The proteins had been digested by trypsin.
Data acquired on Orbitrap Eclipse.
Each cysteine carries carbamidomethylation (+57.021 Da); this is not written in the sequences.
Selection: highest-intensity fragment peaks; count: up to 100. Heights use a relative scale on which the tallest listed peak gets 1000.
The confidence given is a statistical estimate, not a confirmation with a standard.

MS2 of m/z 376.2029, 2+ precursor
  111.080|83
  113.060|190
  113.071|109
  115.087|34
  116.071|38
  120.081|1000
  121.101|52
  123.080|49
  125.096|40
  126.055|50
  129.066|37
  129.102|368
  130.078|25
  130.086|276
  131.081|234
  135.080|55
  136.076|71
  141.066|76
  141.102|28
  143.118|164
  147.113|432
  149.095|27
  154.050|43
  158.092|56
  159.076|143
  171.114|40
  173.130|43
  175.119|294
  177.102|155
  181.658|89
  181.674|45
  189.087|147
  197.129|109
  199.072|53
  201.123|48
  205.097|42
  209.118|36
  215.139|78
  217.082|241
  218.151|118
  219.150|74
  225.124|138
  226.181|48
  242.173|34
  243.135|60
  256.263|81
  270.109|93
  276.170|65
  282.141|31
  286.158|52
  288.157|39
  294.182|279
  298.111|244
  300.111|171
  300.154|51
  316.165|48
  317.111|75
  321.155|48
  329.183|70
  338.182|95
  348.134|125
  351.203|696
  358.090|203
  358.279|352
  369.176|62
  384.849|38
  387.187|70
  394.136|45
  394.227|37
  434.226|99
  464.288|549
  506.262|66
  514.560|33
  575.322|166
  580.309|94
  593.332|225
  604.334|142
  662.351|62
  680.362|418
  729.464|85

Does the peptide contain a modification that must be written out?
Modifications to report: none.

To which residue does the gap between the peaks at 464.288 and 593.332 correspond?
The spacing of 129.044 matches glutamate (E), whose residue mass is 129.043.

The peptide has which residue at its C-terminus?
Lysine [K].

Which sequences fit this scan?
ASELGFK
P(correct): 0.99

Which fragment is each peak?
120.08 -> immonium F | 129.10 -> y1-H2O | 130.09 -> y1-NH3 | 131.08 -> a2 | 141.07 -> b2-H2O | 143.12 -> internal LG-CO | 147.11 -> y1 | 159.08 -> b2 | 171.11 -> internal LG | 177.10 -> internal GF-CO | 189.09 -> internal SE-CO | 199.07 -> internal SE-H2O | 205.10 -> internal GF | 215.14 -> internal EL-CO | 217.08 -> internal SE | 225.12 -> internal EL-H2O | 243.14 -> internal EL | 270.11 -> b3-H2O | 276.17 -> y2-H2O | 294.18 -> y2 | 300.15 -> internal ELG | 351.20 -> y3 | 387.19 -> internal SELG | 464.29 -> y4 | 575.32 -> y5-H2O | 593.33 -> y5 | 662.35 -> y6-H2O | 680.36 -> y6

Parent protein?
Methyltransferase (Rv3528c, I6YGE4), residues 205 to 211.

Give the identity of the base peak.
You are looking at immonium F at m/z 120.081, which corresponds to the immonium ion of phenylalanine.

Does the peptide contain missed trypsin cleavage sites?
Zero.